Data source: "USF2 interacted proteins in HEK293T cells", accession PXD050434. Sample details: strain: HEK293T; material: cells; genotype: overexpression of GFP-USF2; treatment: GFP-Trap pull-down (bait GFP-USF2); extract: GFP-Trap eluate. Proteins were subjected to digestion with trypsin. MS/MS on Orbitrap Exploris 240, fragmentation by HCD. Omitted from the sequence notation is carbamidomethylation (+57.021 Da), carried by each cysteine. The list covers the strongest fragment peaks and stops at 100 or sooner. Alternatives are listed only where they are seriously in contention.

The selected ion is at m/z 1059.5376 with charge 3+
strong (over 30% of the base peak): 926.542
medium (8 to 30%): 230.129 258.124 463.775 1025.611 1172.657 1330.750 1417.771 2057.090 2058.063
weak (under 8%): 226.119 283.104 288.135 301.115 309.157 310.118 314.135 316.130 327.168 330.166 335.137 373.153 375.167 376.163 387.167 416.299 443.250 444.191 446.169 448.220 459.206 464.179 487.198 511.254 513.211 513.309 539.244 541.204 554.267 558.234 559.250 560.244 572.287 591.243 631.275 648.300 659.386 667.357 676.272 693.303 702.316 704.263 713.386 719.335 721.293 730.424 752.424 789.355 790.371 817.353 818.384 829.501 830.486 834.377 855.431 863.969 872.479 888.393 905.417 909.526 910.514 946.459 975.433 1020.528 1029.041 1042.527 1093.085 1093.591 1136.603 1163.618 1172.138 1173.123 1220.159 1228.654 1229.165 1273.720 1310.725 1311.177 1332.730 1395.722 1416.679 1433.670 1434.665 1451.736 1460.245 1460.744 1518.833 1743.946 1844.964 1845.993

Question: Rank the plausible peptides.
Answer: AWEGNYLASKPDTPQTSGTFVPVANELKR - 99%

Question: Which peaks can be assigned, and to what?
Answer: {"y(3) +LKR": 416.299, "y(5) +NE": 659.386, "y(6) +A": 730.424, "y(7) +V": 829.501, "y(8) +P": 926.542, "y(8)++": 463.775, "y(9) +V": 1025.611, "y(9)++": 513.309, "y(11) +TF": 1273.720, "y(12) +G": 1330.750, "y(13) +S": 1417.771, "y(14) +T": 1518.833, "y(16) +PQ": 1743.946, "y(16)++": 872.479, "y(17) +T": 1844.964, "y(19) +PD": 2057.090, "y(19)++": 1029.041, "y(20)++ +K": 1093.085, "y(21)++ +S": 1136.603, "y(22)++ +A": 1172.138, "y(23)++ +L": 1228.654, "y(26)++ +GNY": 1395.722, "y(27)++ +E": 1460.245, "b(2) +AW": 258.124, "b(3) +E": 387.167, "b(4) +G": 444.191, "b(5) +N": 558.234, "b(6) +Y": 721.293, "b(7) +L": 834.377, "b(8) +A": 905.417, "b(13)": 1433.670, "y(6)-NH3": 713.386, "y(8)-NH3": 909.526, "y(16)-NH3++": 863.969, "y(19)-NH3++": 1020.528, "y(22)-NH3++": 1163.618, "y(23)-NH3++": 1220.159, "y(27)-NH3++": 1451.736, "b(5)-NH3": 541.204, "b(6)-NH3": 704.263, "b(7)-NH3": 817.353, "b(8)-NH3": 888.393, "b(9)-NH3": 975.433, "a(2)": 230.129, "a(6)": 693.303, "internal PQ": 226.119, "internal EGN-H2O": 283.104, "internal WE-CO": 288.135, "internal EGN": 301.115, "internal TPQ-H2O": 309.157, "internal PDT": 314.135, "internal WE": 316.130, "internal TPQ": 327.168, "internal GNY": 335.137, "internal WEG": 373.153, "internal GNYL": 448.220, "internal EGNY": 464.179, "internal WEGN": 487.198, "internal PVANE": 511.254, "internal PDTPQ": 539.244, "y(20)++ M+1": 1093.591, "y(23)++ M+1": 1229.165, "b(13) M+1": 1434.665, "y(27)++ M+1": 1460.744}